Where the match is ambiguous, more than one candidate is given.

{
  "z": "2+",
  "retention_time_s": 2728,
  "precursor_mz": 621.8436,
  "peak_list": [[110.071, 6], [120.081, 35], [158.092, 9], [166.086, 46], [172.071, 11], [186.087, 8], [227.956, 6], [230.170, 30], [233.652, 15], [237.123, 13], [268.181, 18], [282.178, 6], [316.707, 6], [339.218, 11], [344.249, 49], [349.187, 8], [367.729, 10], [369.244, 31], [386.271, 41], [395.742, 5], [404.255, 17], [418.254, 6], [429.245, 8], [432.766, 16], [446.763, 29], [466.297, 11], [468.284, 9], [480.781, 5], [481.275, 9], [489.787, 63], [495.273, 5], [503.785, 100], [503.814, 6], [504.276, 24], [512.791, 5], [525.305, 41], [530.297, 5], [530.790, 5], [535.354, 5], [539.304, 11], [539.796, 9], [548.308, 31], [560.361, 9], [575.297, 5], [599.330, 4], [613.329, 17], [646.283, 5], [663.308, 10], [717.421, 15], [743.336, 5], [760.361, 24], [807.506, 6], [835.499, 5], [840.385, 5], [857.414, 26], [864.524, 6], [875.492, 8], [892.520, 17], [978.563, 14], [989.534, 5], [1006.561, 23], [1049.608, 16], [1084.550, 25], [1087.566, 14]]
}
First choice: (tmt)-RPPPGTGNAF [very strong, 99%]
Mods: a TMT 6/10/11-plex tag on the N-terminus | Backbone bonds with an ion: 8 of 9 | Organism: Drosophila melanogaster | Precursor neutral mass: 1241.673 Da | Peptide ends: one end was not made by the enzyme | Order taken from the database: P4-G5
Annotation:
503.785  b8^2
166.086  y1
386.271  b1
120.081  immonium F
230.170  tag ion
446.763  b7^2
857.414  y9
760.361  y8
1006.561  b8
892.520  b7
613.329  p-NH3^2
717.421  b5-NH3
978.563  a8
237.123  y2
172.071  internal GN
539.304  b9^2
466.297  b2-NH3
663.308  y7
367.729  b5^2
158.092  internal NA-CO
875.492  b7-NH3
349.187  internal PPPG
186.087  internal NA
418.254  b6^2
864.524  a7
807.506  a6
840.385  y9-NH3
835.499  b6
989.534  b8-NH3
495.273  b8-NH3^2
530.297  b9-H2O^2
530.790  b9-NH3^2
646.283  y7-NH3
743.336  y8-NH3

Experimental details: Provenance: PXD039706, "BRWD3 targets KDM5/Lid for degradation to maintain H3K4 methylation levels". The sample is from Drosophila melanogaster. Recorded for this sample: material: embryos; time: 18-24 h after egg laying; extract: anti-HA immunoprecipitation; mixed conditions: BRWD3-HA IP and Oregon-R control IP, 3 replicates each. The digesting enzyme was trypsin. Fragment spectra were generated by HCD and measured on Orbitrap Fusion.